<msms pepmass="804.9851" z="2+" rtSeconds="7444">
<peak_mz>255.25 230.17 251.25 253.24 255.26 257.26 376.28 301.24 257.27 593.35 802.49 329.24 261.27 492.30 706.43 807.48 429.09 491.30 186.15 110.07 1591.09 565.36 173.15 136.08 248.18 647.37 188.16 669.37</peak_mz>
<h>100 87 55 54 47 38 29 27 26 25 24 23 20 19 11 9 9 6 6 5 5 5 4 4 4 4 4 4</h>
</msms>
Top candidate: (+229.16)-VYTLTPTLDK(+229.16)
Estimated probability: 0.99
Molecular formula: C69[13C]8H127N13[15N]2O21
Monoisotopic mass: 1607.9540 Da
Protein: Arrestin, beta 2b (A0A3Q2DZC2)
Organism: Cyprinodon variegatus
Measured neutral mass: 1607.956 Da
Annotation: y1 376.28 | y2 491.30 | y5 802.49 | b1 329.24 | b2 492.30 | b3 593.35 | b4 706.43 | b5 807.48 | a1 301.24 | a3 565.36 | imm(Y) 136.08 | tag ion 230.17

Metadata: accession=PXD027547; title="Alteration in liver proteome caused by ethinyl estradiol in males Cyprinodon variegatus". The material is from Cyprinodon variegatus. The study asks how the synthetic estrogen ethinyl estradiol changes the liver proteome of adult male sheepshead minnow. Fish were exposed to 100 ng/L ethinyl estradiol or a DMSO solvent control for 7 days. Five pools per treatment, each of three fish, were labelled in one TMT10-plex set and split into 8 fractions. Recorded for this sample: run type: fraction series; material: liver; sex: male; TMT mix: 5 ethinyl estradiol 100 ng/L pools and 5 solvent control (DMSO) pools; time: 7 days exposure. Protease: trypsin. Acquisition instrument: LTQ Orbitrap Elite.